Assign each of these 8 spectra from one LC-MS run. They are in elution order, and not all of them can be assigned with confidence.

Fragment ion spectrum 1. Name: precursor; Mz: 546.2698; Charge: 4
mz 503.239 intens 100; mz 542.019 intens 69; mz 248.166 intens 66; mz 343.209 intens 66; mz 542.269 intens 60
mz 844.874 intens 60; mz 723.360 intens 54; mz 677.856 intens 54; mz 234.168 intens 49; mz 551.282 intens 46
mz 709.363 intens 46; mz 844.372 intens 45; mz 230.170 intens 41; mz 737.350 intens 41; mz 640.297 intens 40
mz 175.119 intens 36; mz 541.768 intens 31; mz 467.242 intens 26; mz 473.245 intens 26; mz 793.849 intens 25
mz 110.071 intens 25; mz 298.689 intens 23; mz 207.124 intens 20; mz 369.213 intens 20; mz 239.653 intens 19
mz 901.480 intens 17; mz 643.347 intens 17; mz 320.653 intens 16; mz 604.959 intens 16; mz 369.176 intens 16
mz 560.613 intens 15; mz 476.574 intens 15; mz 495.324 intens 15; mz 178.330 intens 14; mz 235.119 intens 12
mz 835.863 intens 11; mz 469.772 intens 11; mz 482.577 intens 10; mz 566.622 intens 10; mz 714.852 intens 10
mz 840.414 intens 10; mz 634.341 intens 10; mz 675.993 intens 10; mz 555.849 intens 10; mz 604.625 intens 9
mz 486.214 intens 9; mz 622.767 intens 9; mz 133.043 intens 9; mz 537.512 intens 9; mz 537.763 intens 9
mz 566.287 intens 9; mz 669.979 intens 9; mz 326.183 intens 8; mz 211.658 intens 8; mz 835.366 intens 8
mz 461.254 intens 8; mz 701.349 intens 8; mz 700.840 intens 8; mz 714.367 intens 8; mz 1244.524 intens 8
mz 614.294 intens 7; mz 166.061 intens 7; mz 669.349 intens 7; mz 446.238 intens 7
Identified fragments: 175.119 is y1 +R; 343.209 is y3 +PA; 503.239 is y4 +C[Carbamidomethyl]; 640.297 is y5 +H; 320.653 is y5++; 737.350 is y6 +P; 369.176 is y6++; 1244.524 is y10; 622.767 is y10++; 793.849 is y13++ +GER; 844.372 is y14++ +T; 495.324 is b2 +K[TMT6plex]H; 248.166 is b2++; 298.689 is b3++ +T; 469.772 is b6++ +GER; 643.347 is b9++ +PYS; 723.360 is b10++ +C[Carbamidomethyl]; 482.577 is b10+++; 840.414 is b12++ +PH; 560.613 is b12+++; 326.183 is y3-NH3; 486.214 is y4-NH3; 835.366 is y14-H2O++; 835.863 is y14-NH3++; 239.653 is b2-NH3++; 461.254 is b6-NH3++; 634.341 is b9-H2O++; 714.852 is b10-NH3++; 541.768 is precursor-H2O++++; 207.124 is internal PH-CO; 235.119 is internal PH; 110.071 is imm H; 133.043 is imm C(cam); 230.170 is intact tag; 542.019 is precursor-H2O++++ iso1; 542.269 is precursor-H2O++++ iso2; 844.874 is y14++ iso1
Top hit: K[TMT6plex]HTGERPYSC[Carbamidomethyl]PHC[Carbamidomethyl]PAR (prob. 70%); else [TMT6plex]-KHTGERPYSC[Carbamidomethyl]PHC[Carbamidomethyl]PAR (prob. 25%)
Positional isomers that this scan does not fully resolve.
Protein's organism: Homo sapiens

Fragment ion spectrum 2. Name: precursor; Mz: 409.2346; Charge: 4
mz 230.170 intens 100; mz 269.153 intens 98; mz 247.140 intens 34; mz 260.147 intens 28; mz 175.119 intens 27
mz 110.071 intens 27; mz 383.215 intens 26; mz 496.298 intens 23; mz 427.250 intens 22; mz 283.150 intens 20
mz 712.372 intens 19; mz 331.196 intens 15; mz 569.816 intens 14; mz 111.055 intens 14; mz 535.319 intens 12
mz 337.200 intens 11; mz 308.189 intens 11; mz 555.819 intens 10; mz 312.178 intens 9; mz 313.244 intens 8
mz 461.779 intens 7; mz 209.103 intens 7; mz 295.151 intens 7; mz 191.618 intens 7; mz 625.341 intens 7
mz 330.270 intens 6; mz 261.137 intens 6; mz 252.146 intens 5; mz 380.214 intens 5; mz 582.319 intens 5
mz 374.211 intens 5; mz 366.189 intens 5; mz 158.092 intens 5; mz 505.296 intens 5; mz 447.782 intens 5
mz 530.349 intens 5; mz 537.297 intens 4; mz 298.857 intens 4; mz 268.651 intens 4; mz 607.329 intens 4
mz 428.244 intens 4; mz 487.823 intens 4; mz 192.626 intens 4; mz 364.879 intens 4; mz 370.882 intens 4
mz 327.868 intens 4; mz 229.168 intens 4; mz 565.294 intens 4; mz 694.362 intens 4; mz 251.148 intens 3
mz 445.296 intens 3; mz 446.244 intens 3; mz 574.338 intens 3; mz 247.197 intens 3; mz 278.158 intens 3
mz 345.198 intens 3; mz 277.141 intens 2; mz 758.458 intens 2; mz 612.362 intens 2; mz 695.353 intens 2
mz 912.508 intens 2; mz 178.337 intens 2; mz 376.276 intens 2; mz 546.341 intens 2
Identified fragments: 175.119 is y1 +R; 312.178 is y2 +H; 383.215 is y3 +A; 496.298 is y4 +I; 625.341 is y5 +E; 712.372 is y6 +S; 535.319 is y7++ +K[TMT6plex]; 345.198 is b1 +[TMT6plex]-D; 565.294 is b3 +T[Dehydrated]H; 283.150 is b3++; 461.779 is b4++ +K[TMT6plex]; 308.189 is b4+++; 505.296 is b5++ +S; 337.200 is b5+++; 569.816 is b6++ +E; 380.214 is b6+++; 158.092 is y1-NH3; 295.151 is y2-NH3; 366.189 is y3-NH3; 607.329 is y5-H2O; 694.362 is y6-H2O; 695.353 is y6-NH3; 537.297 is a3; 574.338 is internal K[TMT6plex]SE; 110.071 is imm H; 230.170 is intact tag
Top hit: [TMT6plex]-DT[Dehydrated]HK[TMT6plex]SEIAHR (prob. 60%); else [TMT6plex]-D[Dehydrated]THK[TMT6plex]SEIAHR (prob. 15%)
Positional isomers that this scan does not fully resolve.

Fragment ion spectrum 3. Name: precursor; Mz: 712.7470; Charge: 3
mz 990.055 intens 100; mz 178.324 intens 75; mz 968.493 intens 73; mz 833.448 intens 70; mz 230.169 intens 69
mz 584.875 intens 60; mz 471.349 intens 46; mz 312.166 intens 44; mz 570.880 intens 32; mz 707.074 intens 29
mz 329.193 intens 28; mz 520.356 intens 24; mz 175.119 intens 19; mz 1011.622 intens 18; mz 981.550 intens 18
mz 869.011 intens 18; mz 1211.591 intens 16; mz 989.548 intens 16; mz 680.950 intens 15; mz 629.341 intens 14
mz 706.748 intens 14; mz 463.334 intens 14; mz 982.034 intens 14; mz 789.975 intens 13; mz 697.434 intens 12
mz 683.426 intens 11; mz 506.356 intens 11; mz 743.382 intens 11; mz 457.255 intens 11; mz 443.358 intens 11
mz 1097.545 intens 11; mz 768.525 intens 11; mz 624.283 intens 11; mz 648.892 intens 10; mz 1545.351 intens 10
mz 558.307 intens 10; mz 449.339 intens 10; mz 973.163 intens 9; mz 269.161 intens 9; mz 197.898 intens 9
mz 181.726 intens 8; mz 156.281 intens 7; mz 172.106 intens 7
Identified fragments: 175.119 is y1 +R; 329.193 is y3 +PG; 457.255 is y5 +GA; 558.307 is y6 +T; 629.341 is y7 +A; 743.382 is y8 +N; 968.493 is y10 +PQ; 1097.545 is y11 +E; 1211.591 is y12 +N; 833.448 is y14++ +PK[TMT6plex]; 471.349 is b2 +[TMT6plex]-KL; 463.334 is b4++ +PK[TMT6plex]; 520.356 is b5++ +N; 584.875 is b6++ +E; 697.434 is b8++ +PQ; 789.975 is b10++ +NA; 869.011 is b12++ +TG; 312.166 is y3-NH3; 443.358 is a2; 706.748 is precursor-H2O+++; 707.074 is precursor-NH3+++; 230.169 is intact tag
Top hit: [TMT6plex]-KLPK[TMT6plex]NEPQNATGAPGR (prob. 60%); else K[TMT6plex]LPK[TMT6plex]NEPQNATGAPGR (prob. 40%)
Positional isomers that this scan does not fully resolve.
Protein's organism: Homo sapiens

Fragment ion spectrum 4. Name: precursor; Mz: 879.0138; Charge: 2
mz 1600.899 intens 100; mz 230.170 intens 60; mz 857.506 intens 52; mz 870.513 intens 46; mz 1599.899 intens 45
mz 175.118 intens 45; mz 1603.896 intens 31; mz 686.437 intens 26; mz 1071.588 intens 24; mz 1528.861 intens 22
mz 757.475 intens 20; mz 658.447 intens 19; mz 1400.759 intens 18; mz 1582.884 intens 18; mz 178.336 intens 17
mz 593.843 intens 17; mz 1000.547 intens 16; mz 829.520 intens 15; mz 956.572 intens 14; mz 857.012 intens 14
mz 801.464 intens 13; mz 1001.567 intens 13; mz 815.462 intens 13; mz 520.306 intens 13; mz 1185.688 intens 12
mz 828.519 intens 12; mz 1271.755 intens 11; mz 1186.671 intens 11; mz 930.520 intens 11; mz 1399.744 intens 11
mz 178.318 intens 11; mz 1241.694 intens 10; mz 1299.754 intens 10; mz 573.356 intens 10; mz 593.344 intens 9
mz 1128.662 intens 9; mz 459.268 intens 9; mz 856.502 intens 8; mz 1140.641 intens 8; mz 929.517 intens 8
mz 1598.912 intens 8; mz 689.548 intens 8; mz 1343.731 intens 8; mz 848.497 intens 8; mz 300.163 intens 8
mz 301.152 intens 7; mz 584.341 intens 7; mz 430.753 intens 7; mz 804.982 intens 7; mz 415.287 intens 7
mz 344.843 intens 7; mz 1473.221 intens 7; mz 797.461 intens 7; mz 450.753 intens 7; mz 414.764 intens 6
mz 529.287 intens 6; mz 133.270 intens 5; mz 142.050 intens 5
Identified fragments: 175.118 is y1 +R; 459.268 is y5; 801.464 is y9; 929.517 is y10 +Q; 1000.547 is y11 +A; 1071.588 is y12 +A; 1241.694 is y14 +GI; 1399.744 is y16 +GT; 415.287 is b2 +K[TMT6plex]G; 573.356 is b4 +TG; 686.437 is b5 +I; 757.475 is b6 +A; 828.519 is b7 +A; 956.572 is b8 +Q; 1128.662 is b10 +TA; 1185.688 is b11 +G; 593.344 is b11++; 1582.884 is b16; 300.163 is y3-NH3; 520.306 is b9-H2O++; 584.341 is b11-H2O++; 658.447 is a5; 870.513 is precursor-NH3++; 301.152 is internal AQT; 230.170 is intact tag; 1400.759 is y16 iso1
Top hit: K[TMT6plex]GTGIAAQTAGIAAAAR (prob. 65%); else [TMT6plex]-KGTGIAAQTAGIAAAAR (prob. 30%)
Positional isomers that this scan does not fully resolve.
Protein's organism: Homo sapiens

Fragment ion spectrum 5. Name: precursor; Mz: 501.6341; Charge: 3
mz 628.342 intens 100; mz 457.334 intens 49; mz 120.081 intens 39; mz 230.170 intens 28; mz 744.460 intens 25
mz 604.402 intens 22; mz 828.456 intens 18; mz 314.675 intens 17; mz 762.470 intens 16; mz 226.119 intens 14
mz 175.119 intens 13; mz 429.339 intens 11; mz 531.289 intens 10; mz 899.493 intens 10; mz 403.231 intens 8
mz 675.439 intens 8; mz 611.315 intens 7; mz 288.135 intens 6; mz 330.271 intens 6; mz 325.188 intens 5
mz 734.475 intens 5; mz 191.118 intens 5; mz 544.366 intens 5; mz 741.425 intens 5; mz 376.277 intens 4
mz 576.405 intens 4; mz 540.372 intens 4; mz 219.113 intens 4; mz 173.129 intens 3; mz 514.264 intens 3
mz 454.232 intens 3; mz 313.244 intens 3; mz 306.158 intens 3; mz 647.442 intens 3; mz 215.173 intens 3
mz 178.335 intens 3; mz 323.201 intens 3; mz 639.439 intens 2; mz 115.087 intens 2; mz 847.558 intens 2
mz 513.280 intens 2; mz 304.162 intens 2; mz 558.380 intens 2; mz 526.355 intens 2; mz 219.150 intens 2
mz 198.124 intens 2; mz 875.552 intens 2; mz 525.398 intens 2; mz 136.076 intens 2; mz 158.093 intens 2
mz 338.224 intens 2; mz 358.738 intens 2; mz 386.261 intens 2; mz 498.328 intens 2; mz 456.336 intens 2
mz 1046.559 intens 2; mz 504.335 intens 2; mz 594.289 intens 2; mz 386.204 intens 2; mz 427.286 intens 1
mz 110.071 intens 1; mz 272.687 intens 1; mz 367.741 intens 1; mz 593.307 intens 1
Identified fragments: 175.119 is y1 +R; 304.162 is y2 +E; 403.231 is y3 +V; 531.289 is y4 +Q; 628.342 is y5 +P; 314.675 is y5++; 741.425 is y6 +L; 828.456 is y7 +S; 899.493 is y8 +A; 1046.559 is y9 +F; 457.334 is b2 +K[TMT6plex]V; 604.402 is b3 +F; 675.439 is b4 +A; 338.224 is b4++; 762.470 is b5 +S; 875.552 is b6 +L; 158.093 is y1-NH3; 386.204 is y3-NH3; 513.280 is y4-H2O; 514.264 is y4-NH3; 611.315 is y5-NH3; 306.158 is y5-NH3++; 744.460 is b5-H2O; 330.271 is a1; 429.339 is a2; 576.405 is a3; 647.442 is a4; 734.475 is a5; 847.558 is a6; 191.118 is internal FA-CO; 198.124 is internal PQ-CO; 219.113 is internal FA; 226.119 is internal PQ; 325.188 is internal PQV; 454.232 is internal PQVE; 120.081 is imm F; 230.170 is intact tag
Top hit: K[TMT6plex]VFASLPQVER (prob. 98%)
Mods: a TMT 6/10/11-plex tag on K1
Elemental formula: C66[13C]4H116N17[15N]O18
Bond coverage: 9 of 10
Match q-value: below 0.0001
Protein's organism: Homo sapiens
Residues the ladder does not order: K1-V2

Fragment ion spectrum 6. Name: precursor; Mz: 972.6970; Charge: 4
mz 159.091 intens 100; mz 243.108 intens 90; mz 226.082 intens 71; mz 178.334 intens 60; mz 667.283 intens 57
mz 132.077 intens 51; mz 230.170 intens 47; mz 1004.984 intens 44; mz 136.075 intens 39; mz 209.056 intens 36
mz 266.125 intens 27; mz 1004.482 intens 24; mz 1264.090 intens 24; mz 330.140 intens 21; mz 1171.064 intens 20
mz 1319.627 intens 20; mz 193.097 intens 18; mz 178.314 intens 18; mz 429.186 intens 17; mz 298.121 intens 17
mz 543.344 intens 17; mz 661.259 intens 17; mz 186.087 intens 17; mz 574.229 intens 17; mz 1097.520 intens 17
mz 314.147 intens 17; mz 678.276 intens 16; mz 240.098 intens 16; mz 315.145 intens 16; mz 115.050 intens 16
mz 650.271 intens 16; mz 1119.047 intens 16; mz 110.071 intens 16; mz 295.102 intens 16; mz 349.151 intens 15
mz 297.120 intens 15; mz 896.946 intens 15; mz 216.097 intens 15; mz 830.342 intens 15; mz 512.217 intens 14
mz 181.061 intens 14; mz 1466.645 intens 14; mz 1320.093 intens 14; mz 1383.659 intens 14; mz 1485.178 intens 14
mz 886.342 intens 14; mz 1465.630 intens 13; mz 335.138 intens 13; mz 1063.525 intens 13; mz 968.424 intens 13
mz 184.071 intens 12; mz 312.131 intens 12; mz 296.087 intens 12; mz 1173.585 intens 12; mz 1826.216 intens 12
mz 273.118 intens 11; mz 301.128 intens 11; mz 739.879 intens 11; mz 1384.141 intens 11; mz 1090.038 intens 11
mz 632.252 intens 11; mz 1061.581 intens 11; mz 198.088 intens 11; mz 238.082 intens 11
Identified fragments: 667.283 is y5; 830.342 is y6 +Y; 1465.630 is y11; 1004.482 is y14++ +GQK[TMT6plex]; 1097.520 is y15++ +W; 1171.064 is y16++ +F; 243.108 is b2 +NQ; 330.140 is b3 +S; 678.276 is b6 +QGY; 226.082 is b2-NH3; 312.131 is b3-H2O; 661.259 is b6-NH3; 968.424 is precursor-NH3++++; 273.118 is internal SQG; 314.147 is internal QQG; 349.151 is internal QGY; 429.186 is internal NQW; 543.344 is internal GQK[TMT6plex]; 110.071 is imm H; 136.075 is imm Y; 159.091 is imm W; 230.170 is intact tag; 1004.984 is y14++ iso1; 1466.645 is y11 iso1
Top hit: NQSQGYNQWQQGQFWGQK[TMT6plex]PWSQHYHQGYY (prob. 90%)
Mods: a TMT 6/10/11-plex tag on K18
Elemental formula: C176[13C]4H236N49[15N]O49
Bond coverage: 9 of 28
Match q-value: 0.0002
Protein's organism: Homo sapiens
Residues the ladder does not order: N1-Q2, Q4-Y6, N7-Q13, G16-K18, P19-H23, H25-Y29

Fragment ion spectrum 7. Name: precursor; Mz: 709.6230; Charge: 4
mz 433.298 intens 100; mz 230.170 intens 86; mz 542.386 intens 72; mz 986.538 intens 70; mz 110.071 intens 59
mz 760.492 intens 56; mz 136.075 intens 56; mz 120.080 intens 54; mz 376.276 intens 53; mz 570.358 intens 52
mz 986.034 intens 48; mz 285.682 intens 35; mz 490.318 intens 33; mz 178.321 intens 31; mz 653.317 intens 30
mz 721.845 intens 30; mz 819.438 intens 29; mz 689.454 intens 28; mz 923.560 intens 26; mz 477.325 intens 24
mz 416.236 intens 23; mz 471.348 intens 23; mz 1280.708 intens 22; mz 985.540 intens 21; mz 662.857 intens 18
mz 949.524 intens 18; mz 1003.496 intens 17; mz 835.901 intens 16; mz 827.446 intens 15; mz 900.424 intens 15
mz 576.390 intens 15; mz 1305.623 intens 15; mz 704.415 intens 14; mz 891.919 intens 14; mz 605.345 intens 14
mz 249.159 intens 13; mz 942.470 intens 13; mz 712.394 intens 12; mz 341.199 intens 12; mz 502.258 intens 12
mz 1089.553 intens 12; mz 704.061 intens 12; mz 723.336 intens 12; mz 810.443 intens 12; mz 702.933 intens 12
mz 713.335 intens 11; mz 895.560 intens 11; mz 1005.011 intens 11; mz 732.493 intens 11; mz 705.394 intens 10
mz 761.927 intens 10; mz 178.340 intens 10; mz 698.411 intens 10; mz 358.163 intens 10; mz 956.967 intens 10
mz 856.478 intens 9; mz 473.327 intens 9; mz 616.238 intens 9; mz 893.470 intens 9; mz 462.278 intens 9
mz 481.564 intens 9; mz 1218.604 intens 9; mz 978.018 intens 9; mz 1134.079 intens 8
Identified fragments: 376.276 is y1 +K[TMT6plex]; 433.298 is y2 +G; 570.358 is y3 +H; 285.682 is y3++; 698.411 is y4 +Q; 827.446 is y5 +E; 1089.553 is y7 +FD; 1218.604 is y8 +E; 1305.623 is y9 +S; 653.317 is y9++; 721.845 is y10++ +H; 481.564 is y10+++; 835.901 is y12++ +DL; 900.424 is y13++ +E; 956.967 is y14++ +L; 471.348 is b2 +K[TMT6plex]L; 542.386 is b3 +A; 689.454 is b4 +F; 760.492 is b5 +A; 923.560 is b6 +Y; 462.278 is b6++; 1280.708 is b9 +LED; 1005.011 is b15++; 341.199 is y4-NH3++; 713.335 is y10-NH3++; 891.919 is y13-NH3++; 732.493 is a5; 895.560 is a6; 358.163 is internal LED; 110.071 is imm H; 120.080 is imm F; 136.075 is imm Y; 230.170 is intact tag
Top hit: K[TMT6plex]LAFAYLEDLHSEFDEQHGK[TMT6plex] (prob. 98%)
Mods: a TMT 6/10/11-plex tag on K1 and a TMT 6/10/11-plex tag on K20
Elemental formula: C124[13C]8H197N29[15N]2O38
Bond coverage: 17 of 19
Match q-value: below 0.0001
Protein's organism: Homo sapiens
Residues the ladder does not order: K1-L2, F14-D15

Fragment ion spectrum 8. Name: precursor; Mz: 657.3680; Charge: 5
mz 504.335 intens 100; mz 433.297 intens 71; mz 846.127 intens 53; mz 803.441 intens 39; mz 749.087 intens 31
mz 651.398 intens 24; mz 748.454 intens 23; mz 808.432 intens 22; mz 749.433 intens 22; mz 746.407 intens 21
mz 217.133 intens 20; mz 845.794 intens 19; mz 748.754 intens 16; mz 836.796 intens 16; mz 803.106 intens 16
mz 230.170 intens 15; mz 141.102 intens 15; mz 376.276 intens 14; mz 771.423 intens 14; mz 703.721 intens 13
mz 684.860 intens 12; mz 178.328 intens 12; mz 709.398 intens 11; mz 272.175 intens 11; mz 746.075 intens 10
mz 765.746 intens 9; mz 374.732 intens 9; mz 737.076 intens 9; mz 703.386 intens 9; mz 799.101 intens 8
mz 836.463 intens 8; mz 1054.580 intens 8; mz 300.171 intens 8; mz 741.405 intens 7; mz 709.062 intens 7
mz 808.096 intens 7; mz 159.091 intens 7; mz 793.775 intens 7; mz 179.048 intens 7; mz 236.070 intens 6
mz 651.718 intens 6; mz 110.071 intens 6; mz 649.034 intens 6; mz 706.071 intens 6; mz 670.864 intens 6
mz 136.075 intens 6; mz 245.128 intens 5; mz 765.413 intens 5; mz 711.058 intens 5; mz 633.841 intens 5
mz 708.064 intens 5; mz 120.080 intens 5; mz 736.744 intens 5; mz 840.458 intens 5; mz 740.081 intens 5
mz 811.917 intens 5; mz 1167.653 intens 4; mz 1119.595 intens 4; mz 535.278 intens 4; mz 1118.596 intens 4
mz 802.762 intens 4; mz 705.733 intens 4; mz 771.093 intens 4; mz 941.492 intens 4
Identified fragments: 376.276 is y1 +K[TMT6plex]; 433.297 is y2 +G; 504.335 is y3 +A; 651.398 is y4 +F; 748.454 is y5 +P; 374.732 is y5++; 300.171 is b2 +IW; 684.860 is b9++; 741.405 is b10++ +L; 705.733 is b13+++ +LK[TMT6plex]Y; 748.754 is b14+++ +E; 803.106 is b15+++ +Y; 845.794 is b16+++ +Q; 836.463 is y10-NH3++; 272.175 is a2; 217.133 is internal PF-CO; 245.128 is internal PF; 110.071 is imm H; 120.080 is imm F; 136.075 is imm Y; 159.091 is imm W; 230.170 is intact tag; 706.071 is b13+++ iso1; 749.087 is b14+++ iso1; 803.441 is b15+++ iso1; 846.127 is b16+++ iso1
Top hit: IWDTTQK[TMT6plex]EHLLK[TMT6plex]YEYQPFAGK[TMT6plex] (prob. 99%)
Mods: a TMT 6/10/11-plex tag on K7, a TMT 6/10/11-plex tag on K12 and a TMT 6/10/11-plex tag on K21
Elemental formula: C146[13C]12H239N32[15N]3O40
Bond coverage: 11 of 20
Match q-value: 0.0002
Protein's organism: Homo sapiens
Residues the ladder does not order: I1-W2, D3-H9, L11-Y13

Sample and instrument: The sample originates from Homo sapiens. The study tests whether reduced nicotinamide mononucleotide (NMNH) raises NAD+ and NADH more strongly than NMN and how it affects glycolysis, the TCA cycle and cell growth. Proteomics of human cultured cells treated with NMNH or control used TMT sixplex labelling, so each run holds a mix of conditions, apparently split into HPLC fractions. Conditions of this sample: material: cultured cells. The proteins were cleaved with trypsin. Which instrument and fragmentation? Orbitrap Fusion Lumos and HCD.